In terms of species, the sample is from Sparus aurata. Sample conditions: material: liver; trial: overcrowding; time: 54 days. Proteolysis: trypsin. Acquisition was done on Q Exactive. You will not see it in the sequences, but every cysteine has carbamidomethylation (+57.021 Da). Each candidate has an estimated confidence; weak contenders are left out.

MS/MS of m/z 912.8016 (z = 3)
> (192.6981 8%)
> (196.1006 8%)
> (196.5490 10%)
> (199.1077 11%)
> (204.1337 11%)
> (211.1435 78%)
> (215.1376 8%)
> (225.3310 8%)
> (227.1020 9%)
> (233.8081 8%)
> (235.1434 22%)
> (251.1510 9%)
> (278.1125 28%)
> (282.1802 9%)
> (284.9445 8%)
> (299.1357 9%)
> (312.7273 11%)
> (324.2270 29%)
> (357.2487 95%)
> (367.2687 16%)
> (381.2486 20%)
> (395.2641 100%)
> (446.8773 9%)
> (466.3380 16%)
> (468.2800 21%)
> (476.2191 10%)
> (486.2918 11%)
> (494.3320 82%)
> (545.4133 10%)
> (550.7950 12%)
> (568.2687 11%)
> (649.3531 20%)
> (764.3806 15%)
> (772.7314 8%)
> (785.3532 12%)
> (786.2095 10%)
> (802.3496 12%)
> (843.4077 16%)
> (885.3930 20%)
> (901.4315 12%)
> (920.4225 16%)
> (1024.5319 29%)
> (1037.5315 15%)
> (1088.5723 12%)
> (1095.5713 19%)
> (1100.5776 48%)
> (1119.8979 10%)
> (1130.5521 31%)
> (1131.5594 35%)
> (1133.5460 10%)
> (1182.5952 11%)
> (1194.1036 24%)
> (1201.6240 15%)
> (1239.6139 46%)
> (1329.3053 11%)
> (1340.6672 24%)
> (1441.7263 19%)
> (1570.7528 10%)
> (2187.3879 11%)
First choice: PLIAVPTTAGTGSETTGSAIFDYEPLK (0.99)
Mods: none
Calculated mass: 2735.3905 Da
Mass error: -2.8 ppm
Bonds covered: 15 of 26
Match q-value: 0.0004
Measured neutral mass: 2735.383 Da
Assigned peaks: y3 +PLK (357.2487) | y4 +E (486.2918) | y5 +Y (649.3531) | y6 +D (764.3806) | y8 +IF (1024.5319) | y9 +A (1095.5713) | y10 +S (1182.5952) | y11 +G (1239.6139) | y12 +T (1340.6672) | y13 +T (1441.7263) | y14 +E (1570.7528) | b2 +PL (211.1435) | b3 +I (324.2270) | b4 +A (395.2641) | b5 +V (494.3320) | y4-18 (468.2800) | a4 (367.2687) | a5 (466.3380) | int PT (199.1077) | int EP (227.1020) | int IAVP (381.2486)